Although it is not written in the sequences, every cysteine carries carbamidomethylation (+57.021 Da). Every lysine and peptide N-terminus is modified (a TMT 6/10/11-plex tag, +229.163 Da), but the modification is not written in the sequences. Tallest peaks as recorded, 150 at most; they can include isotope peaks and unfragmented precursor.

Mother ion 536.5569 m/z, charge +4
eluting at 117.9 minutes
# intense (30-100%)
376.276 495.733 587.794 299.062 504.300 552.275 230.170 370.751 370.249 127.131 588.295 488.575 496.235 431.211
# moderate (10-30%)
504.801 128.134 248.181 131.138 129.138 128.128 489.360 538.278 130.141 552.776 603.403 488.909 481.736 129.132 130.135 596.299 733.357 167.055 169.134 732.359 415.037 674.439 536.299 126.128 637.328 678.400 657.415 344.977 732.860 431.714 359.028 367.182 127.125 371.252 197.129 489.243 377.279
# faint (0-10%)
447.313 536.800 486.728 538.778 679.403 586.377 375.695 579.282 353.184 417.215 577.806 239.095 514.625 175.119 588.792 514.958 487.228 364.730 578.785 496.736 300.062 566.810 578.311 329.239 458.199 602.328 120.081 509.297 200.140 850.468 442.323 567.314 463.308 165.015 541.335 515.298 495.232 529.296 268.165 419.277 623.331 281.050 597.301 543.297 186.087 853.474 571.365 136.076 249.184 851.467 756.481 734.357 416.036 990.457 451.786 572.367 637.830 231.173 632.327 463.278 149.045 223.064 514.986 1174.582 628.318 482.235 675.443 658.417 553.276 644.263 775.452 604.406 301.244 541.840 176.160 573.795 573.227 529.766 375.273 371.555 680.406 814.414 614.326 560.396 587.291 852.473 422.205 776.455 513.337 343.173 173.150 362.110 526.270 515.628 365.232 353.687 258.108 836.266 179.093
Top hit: NHDHQEIAVPVANLK - 99%
Modified residues: only the fixed ones
Chemical formula: C89[13C]8H157N25[15N]2O27
Precursor mass error: +1.6 ppm
Intensity explained: 54%
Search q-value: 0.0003
From protein: Nucleoplasmin-3 (NPM3, O75607)
Position in protein: 88-102
Taxon: Homo sapiens
Order taken from the database: N1-D3, P10-V11
Explained peaks:
126.13 reporter ion
127.13 reporter ion
127.13 reporter ion
128.13 reporter ion
128.13 reporter ion
129.13 reporter ion
129.14 reporter ion
130.14 reporter ion
130.14 reporter ion
131.14 reporter ion
169.13 internal-VP-28
186.09 internal-AN
197.13 internal-VP
230.17 intact tag
231.17 intact tag isotope
258.11 internal-QE
268.17 internal-AVP
367.18 b4(2+)
376.28 y1
377.28 y1 isotope
422.21 b5-18(2+)
431.21 b5(2+)
431.71 b5(2+) isotope
486.73 b6-18(2+)
487.23 b6-18(2+) isotope
489.36 y2
495.73 b6(2+)
496.24 b6(2+) isotope
496.74 b6(2+) 2nd isotope
552.28 b7(2+)
552.78 b7(2+) isotope
553.28 b7(2+) 2nd isotope
578.79 b8-18(2+)
579.28 b8-18(2+) isotope
586.38 y3-17
587.79 b8(2+)
588.30 b8(2+) isotope
588.79 b8(2+) 2nd isotope
596.30 b3
597.30 b3 isotope
603.40 y3
604.41 y3 isotope
628.32 b9-18(2+)
637.33 b9(2+)
637.83 b9(2+) isotope
657.42 y4-17
658.42 y4-17 isotope
674.44 y4
675.44 y4 isotope
733.36 b4
734.36 b4 isotope
756.48 y5-17
990.46 b6
1174.58 b8

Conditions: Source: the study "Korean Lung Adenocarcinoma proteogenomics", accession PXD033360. This sample is of Homo sapiens origin. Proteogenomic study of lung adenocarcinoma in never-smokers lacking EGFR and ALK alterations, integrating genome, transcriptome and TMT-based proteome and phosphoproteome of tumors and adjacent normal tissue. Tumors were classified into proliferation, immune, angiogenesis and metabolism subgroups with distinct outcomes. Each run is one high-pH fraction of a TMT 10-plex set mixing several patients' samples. Conditions of this sample: material: lung tissue; clinical group: never-smoker lung adenocarcinoma without EGFR or ALK alteration; extract: tryptic peptides, high-pH reversed-phase fraction, global proteome; fraction: 14. Proteolysis: trypsin. The measurements used Q Exactive as the mass spectrometer and HCD for fragmentation.